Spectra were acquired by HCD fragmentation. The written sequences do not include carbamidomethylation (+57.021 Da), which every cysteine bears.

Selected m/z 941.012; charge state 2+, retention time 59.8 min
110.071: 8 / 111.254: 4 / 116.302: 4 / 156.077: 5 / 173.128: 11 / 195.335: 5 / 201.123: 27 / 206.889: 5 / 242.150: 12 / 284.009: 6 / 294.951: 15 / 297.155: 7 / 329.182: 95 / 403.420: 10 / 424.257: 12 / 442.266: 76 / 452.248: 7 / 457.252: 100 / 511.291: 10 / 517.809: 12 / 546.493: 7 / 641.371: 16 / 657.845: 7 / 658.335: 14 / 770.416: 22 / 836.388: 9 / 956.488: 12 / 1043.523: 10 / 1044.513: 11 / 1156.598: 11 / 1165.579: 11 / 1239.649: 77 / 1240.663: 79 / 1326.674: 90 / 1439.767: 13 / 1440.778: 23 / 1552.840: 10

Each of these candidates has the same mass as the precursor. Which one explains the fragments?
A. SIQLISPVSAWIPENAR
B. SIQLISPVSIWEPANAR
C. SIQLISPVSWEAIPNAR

Option C. In terms of matched b and y ions, the counts are 9 for A, 9 for B and 13 for C.

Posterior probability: 0.99
Explained peaks:
173.128 a2
201.123 b2
242.150 int IQ
329.182 b3
424.257 b4-H2O
442.266 b4
457.252 y4
641.371 y6
770.416 y7
956.488 y8
1043.523 y9
1239.649 y11
1240.663 b11
1326.674 y12
1439.767 y13
1552.840 y14